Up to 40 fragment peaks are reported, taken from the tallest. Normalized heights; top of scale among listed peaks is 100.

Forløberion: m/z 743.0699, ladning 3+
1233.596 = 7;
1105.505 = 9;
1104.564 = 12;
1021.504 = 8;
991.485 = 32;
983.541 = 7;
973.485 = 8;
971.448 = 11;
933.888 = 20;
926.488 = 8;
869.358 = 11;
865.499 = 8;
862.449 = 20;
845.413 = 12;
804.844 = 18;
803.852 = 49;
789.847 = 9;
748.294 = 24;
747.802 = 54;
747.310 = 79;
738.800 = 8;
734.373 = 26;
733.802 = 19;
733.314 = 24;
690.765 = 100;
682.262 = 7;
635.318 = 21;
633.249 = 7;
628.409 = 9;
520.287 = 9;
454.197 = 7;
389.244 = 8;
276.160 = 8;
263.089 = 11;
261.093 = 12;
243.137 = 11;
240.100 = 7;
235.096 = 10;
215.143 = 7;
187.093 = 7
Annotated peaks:
ion	m/z
b8	865.499
y8	1021.504
Call: RLAQEPLGLEVDQFLEDVR (60%)

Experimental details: The sample was obtained from Homo sapiens. Recorded for this sample: strain: HK-2; material: cells. Enzyme used for proteolysis: trypsin. Tandem mass spectra were obtained on Q Exactive by means of HCD fragmentation.